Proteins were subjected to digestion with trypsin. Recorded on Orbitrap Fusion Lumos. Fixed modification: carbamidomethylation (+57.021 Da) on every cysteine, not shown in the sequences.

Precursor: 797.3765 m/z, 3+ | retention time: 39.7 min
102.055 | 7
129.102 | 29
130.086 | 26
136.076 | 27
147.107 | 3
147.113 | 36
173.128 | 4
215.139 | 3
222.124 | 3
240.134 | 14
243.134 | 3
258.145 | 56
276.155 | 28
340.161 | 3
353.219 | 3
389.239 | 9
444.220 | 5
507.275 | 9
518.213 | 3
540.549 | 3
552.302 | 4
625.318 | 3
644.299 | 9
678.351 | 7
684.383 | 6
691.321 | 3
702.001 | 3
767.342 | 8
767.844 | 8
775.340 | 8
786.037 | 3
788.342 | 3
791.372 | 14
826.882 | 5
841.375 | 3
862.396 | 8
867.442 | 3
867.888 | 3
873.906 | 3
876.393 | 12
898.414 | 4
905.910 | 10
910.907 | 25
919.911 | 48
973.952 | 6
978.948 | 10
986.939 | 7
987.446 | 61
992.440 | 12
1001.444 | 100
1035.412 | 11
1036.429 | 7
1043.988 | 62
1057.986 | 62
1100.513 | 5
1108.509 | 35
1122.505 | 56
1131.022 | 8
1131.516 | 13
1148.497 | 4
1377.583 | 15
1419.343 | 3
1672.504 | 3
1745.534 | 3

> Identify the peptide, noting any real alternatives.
{"ASERAEMMELNDRFASYIEK": "high, 99%"}

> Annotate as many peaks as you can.
102.055 imm(E), 129.102 y1-H2O, 130.086 y1-NH3, 136.076 imm(Y), 147.113 y1, 215.139 internal EL-CO, 243.134 internal EL, 258.145 y2-H2O, 276.155 y2, 389.239 y3, 444.220 b4, 507.275 y8++, 518.213 b9++, 552.302 y4, 644.299 b6, 678.351 y11++, 767.342 b13++, 767.844 b13++ 13C, 775.340 b7, 791.372 precursor-H2O+++, 867.888 b15-NH3++, 873.906 y14++, 876.393 b15++, 910.907 b16-H2O++, 919.911 b16++, 973.952 y16++, 992.440 b17-H2O++, 1001.444 b17++, 1057.986 b18++, 1122.505 b19++, 1148.497 b10, 1377.583 b12